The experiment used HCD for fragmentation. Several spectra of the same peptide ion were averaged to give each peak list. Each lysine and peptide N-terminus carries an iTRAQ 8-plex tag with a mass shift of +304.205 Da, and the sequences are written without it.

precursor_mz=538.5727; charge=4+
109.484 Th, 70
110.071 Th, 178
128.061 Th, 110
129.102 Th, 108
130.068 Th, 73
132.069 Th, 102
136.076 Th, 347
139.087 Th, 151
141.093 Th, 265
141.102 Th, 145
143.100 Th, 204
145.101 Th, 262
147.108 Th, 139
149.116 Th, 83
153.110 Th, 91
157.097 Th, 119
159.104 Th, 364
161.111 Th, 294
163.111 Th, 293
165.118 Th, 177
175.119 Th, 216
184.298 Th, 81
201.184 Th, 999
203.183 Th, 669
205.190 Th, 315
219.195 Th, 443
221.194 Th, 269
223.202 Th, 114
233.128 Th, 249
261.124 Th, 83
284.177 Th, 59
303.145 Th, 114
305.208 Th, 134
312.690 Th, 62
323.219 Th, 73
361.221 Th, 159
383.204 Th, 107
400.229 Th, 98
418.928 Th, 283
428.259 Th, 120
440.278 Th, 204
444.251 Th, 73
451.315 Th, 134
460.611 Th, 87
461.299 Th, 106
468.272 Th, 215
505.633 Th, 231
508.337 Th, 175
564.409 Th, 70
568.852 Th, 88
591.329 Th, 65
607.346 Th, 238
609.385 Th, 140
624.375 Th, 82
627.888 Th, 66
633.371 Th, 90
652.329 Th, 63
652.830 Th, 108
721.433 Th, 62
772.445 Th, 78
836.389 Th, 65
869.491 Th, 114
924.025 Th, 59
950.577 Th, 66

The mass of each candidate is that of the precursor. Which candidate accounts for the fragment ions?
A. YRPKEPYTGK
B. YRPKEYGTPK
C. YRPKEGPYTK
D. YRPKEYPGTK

A, namely YRPKEPYTGK.

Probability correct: 99%
Peaks accounted for:
* 136.08 = immonium Y
* 607.35 = b2-17
* 468.27 = b1
* 440.28 = a1
* 508.34 = y2
* 361.22 = b3^2+
* 609.39 = y3
* 305.21 = tag ion
* 451.32 = y1
* 428.26 = b5^3+
* 869.49 = y5
* 633.37 = b5-17^2+
* 568.85 = b4-17^2+
* 460.61 = b6^3+
* 624.38 = b2
* 772.45 = y4
* 312.69 = b2^2+
* 721.43 = b3